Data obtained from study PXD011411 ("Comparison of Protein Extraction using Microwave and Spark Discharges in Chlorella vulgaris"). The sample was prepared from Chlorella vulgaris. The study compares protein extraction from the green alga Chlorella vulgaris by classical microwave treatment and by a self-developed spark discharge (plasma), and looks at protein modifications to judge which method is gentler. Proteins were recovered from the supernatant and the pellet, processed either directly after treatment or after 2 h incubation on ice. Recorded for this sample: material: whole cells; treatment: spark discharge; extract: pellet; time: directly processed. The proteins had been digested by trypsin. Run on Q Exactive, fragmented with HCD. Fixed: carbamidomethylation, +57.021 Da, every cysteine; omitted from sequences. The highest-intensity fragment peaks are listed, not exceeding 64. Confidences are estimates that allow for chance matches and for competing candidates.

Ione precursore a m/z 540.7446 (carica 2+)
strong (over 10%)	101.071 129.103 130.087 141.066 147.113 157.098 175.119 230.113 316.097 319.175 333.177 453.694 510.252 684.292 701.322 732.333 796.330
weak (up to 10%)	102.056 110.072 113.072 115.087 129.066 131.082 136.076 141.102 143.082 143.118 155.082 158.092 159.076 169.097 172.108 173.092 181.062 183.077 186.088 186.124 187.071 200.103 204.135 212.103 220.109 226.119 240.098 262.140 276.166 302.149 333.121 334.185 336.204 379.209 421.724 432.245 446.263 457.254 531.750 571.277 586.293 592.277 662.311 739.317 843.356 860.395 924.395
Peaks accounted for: 101.071 immonium Q | 102.056 immonium E | 129.103 a2 | 130.087 y1-NH3 | 147.113 y1 | 157.098 b2 | 333.121 QGM[+15.9949] internal | 333.177 y3 | 432.245 y4 | 453.694 y8-H2O 2+ | 592.277 y5 | 732.333 y7-CH4SO | 739.317 y6 | 796.330 y7 | 860.395 y8-CH4SO | 924.395 y8
Top candidate: GVQGM[+15.9949]CVGEK (98%)
PTMs: oxidation on M5
Monoisotopic mass: 1079.4740 Da
Precursor error: +0.6 ppm
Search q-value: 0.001